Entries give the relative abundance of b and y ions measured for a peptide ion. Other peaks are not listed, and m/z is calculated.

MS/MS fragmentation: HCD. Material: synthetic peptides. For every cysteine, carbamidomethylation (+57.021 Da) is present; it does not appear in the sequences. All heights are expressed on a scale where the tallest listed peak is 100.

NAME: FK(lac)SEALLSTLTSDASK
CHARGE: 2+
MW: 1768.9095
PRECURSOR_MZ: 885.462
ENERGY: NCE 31
m/z (Th)   I (%)      Ion
305.182    100        y3
147.113    25         y1
1022.536   18         y10
507.241    18         y5
348.192    17         b2
909.452    17         y9
1422.732   15         y14
435.224    14         b3
234.145    8          y2
822.420    6          y8
568.314    5          y11++
455.230    5          y9++
1206.658   4          y12
635.304    4          b5
1135.620   4          y11
748.388    2          b6
474.755    2          b8++
1049.551   2          b9
948.504    2          b8
1536.779   1          b14
812.409    1          b15++
1162.635   1          b10

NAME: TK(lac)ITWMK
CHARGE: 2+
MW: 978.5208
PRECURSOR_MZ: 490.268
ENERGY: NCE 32
m/z (Th)   I (%)      Ion
678.364    100        y5
302.171    67         b2
565.280    44         y4
147.113    43         y1
278.153    36         y2
464.233    26         y3
878.480    17         y6
439.744    15         y6++
415.255    12         b3
516.303    9          b4
702.382    2          b5
351.695    1          b5++
833.423    1          b6
283.144    1          y4++

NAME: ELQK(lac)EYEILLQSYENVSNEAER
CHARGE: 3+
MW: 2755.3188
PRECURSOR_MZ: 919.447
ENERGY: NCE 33
m/z (Th)   I (%)      Ion
705.316    100        y6
1297.566   69         y11
918.428    54         y8
1047.470   44         y9
1210.533   42         y10
1105.541   41         b8
175.119    39         y1
992.457    33         b7
1425.624   25         y12
804.385    21         y7
1218.625   21         b9
618.284    20         y5
375.199    19         y3
863.415    19         b6
700.351    15         b5
571.309    14         b4
243.134    10         b2
304.162    10         y2
496.732    10         b7++
1538.708   7          y13
371.193    6          b3
504.241    6          y4

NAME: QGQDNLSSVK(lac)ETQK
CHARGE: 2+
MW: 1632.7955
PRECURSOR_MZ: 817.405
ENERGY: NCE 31
m/z (Th)   I (%)      Ion
978.510    100        y8
705.378    48         y5
376.219    42         y3
891.478    40         y7
147.113    34         y1
505.262    24         y4
1320.664   21         y11
1205.637   16         y10
186.087    14         b2
275.171    14         y2
1091.594   12         y9
804.446    10         y6
314.146    10         b3
543.216    5          b5
429.173    4          b4
1448.723   3          y12
1505.744   2          y13
753.376    2          y13++

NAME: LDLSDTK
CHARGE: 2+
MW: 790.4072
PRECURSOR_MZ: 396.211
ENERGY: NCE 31
m/z (Th)   I (%)      Ion
678.330    100        y6
563.304    81         y5
248.160    62         y2
229.118    46         b2
147.113    40         y1
450.219    31         y4
363.187    11         y3
342.202    4          b3
544.261    2          b5
645.309    1          b6
429.234    1          b4